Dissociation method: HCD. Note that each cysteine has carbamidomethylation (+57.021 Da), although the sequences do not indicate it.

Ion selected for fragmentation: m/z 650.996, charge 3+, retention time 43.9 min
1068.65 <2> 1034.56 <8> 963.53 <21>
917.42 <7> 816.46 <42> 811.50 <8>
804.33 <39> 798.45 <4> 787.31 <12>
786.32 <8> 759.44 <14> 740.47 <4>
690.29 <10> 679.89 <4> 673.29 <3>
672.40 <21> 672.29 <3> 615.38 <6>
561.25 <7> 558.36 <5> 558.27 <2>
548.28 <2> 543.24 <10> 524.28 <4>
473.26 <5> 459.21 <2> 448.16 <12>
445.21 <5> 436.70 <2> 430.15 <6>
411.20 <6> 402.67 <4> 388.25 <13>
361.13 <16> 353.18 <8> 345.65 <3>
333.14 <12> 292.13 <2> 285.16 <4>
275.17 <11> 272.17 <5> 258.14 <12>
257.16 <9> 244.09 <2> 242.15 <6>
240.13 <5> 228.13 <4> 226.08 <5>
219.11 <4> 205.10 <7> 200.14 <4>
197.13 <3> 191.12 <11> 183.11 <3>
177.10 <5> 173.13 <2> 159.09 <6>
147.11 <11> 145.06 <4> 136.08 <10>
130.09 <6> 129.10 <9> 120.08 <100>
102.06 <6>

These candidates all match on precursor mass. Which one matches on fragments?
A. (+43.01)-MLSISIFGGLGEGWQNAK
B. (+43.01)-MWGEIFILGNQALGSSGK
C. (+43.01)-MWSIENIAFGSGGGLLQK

Option: C; peptide: (+43.01)-MWSIENIAFGSGGGLLQK.

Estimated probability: 99%
Matched peaks: 102.06 [immonium E] | 120.08 [immonium F] | 129.10 [y1-18] | 130.09 [y1-17] | 145.06 [internal GS] | 147.11 [y1] | 159.09 [immonium W] | 177.10 [internal FG-28] | 191.12 [internal AF-28] | 200.14 [internal NI-28] | 205.10 [internal FG] | 219.11 [internal AF] | 226.08 [internal EN-18] | 228.13 [internal NI] | 242.15 [internal LQ] | 244.09 [internal EN] | 257.16 [y2-18] | 258.14 [y2-17] | 275.17 [y2] | 285.16 [internal GGGL] | 292.13 [internal FGS] | 333.14 [a2] | 361.13 [b2] | 388.25 [y3] | 430.15 [b3-18] | 448.16 [b3] | 473.26 [y10-18^2+] | 543.24 [b4-18] | 558.36 [y5] | 561.25 [b4] | 615.38 [y6] | 672.29 [b5-18] | 672.40 [y7] | 690.29 [b5] | 759.44 [y8] | 786.32 [b6-18] | 787.31 [b6-17] | 798.45 [y9-18] | 804.33 [b6] | 816.46 [y9] | 917.42 [b7] | 963.53 [y10] | 1034.56 [y11]